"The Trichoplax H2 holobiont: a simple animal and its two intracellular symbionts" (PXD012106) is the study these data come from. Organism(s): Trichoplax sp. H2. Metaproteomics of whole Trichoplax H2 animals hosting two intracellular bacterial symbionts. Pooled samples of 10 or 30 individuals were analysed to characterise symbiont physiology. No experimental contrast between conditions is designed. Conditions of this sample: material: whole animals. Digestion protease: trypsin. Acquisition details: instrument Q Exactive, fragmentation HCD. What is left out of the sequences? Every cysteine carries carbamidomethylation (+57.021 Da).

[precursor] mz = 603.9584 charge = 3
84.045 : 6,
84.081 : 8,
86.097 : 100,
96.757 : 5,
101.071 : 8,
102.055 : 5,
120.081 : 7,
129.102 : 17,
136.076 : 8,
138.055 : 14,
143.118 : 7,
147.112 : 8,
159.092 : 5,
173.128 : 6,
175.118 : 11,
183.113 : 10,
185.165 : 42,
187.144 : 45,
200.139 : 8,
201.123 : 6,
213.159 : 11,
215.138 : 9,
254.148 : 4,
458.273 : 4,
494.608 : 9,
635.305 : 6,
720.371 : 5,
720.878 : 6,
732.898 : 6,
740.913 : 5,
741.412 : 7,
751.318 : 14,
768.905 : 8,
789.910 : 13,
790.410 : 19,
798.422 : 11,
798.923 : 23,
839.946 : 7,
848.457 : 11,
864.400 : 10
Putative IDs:
* QVSEKNPYLGIDCMR	0.60
* something unlisted	0.40
Neutral mass: 1808.853 Da
Assigned peaks:
mz,ion
86.097,L/I immonium
751.318,y6
175.118,y1
864.400,y7
84.081,K-NH3 immonium
200.139,a2
136.076,Y immonium
101.071,a1
84.045,E-H2O immonium
102.055,E immonium